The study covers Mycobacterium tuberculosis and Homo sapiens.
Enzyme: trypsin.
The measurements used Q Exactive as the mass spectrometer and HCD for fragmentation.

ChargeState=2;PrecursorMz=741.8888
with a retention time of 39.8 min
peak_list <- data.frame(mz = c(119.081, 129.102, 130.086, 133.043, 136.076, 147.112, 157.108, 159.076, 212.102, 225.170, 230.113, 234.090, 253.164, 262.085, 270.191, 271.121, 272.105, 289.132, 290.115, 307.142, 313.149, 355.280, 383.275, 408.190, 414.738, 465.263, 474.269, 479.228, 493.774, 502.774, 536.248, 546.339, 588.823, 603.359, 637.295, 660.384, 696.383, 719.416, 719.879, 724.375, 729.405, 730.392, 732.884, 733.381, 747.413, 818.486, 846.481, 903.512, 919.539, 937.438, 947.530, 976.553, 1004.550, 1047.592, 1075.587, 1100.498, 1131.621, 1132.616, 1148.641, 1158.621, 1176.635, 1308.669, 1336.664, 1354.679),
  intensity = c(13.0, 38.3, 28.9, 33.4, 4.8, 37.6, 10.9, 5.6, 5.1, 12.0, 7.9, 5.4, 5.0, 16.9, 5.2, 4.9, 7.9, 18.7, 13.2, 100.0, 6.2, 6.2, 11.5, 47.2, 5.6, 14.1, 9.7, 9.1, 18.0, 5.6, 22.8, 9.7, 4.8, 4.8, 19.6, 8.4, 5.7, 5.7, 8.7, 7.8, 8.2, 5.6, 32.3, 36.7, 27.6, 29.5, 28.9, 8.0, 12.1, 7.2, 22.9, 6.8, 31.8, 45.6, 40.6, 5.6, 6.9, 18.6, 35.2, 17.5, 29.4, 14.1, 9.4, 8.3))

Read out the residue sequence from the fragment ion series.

The precursor has m/z 741.8888 and charge 2+, which gives a neutral mass of 1481.763 Da.

Here is the y series, read from the C-terminus and starting from water plus a proton (19.018):
y1 147.112: +128.094 = K
y2 307.142: +160.030 = C(+57.02)
y3 408.190: +101.048 = T
y4 479.228: +71.038 = A
y5 536.248: +57.020 = G
y6 637.295: +101.047 = T
y 937.438: +300.143 = an unread stretch
y 1100.498: +163.060 = Y
Taking the last y ion from MH+ leaves 382.27 = an unread stretch

For the b series, read from the N-terminus and start from a proton (1.007):
b2 270.191: +269.184 = possibly L/I + R (order not shown)
b3 383.275: +113.084 = L/I
b4 546.339: +163.064 = Y
b5 603.359: +57.020 = G
b6 660.384: +57.025 = G
b7 747.413: +87.029 = S
b8 846.481: +99.068 = V
b9 947.530: +101.049 = T
b10 1004.550: +57.020 = G
b11 1075.587: +71.037 = A
b12 1176.635: +101.048 = T
b13 1336.664: +160.029 = C(+57.02)
From the final b ion to the full peptide (MH+, water subtracted): 128.10 = K

These steps get as far as [gap 269.184]LYGGSVTGATC(+57.02)K, leaving the gaps open. Mass does not tell L from I, so L stands for either.

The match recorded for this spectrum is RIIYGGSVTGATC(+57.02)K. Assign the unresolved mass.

Gap 269.184 -> RI (269.185)
Peptide mass: 1481.766 Da (calculated).

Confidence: 99%
Fragment assignments: y1 (147.112) | y2 (307.142) | y3 (408.190) | y4 (479.228) | y5 (536.248) | y6 (637.295) | y10 (937.438) | y11 (1100.498) | b2 (270.191) | b3 (383.275) | b4 (546.339) | b5 (603.359) | b6 (660.384) | b7 (747.413) | b8 (846.481) | b9 (947.530) | b9^2 (474.269) | b10 (1004.550) | b10^2 (502.774) | b11 (1075.587) | b12 (1176.635) | b12^2 (588.823) | b13 (1336.664) | y1-H2O (129.102) | y1-NH3 (130.086) | y2-H2O (289.132) | y2-NH3 (290.115) | y13-H2O (1308.669) | b2-NH3 (253.164) | b7-H2O (729.405) | b7-NH3 (730.392) | b8-H2O^2 (414.738) | b9-H2O^2 (465.263) | b10-H2O^2 (493.774) | b12-H2O (1158.621) | a3 (355.280) | a7 (719.416) | a8 (818.486) | a9 (919.539) | a10 (976.553) | a11 (1047.592) | a12 (1148.641) | precursor-H2O^2 (732.884) | precursor-NH3^2 (733.381) | internal TG (159.076) | internal TGA-H2O (212.102) | internal TGA (230.113) | internal TC(+57.02)-CO (234.090) | internal TC(+57.02) (262.085) | immonium C(cam) (133.043) | immonium Y (136.076)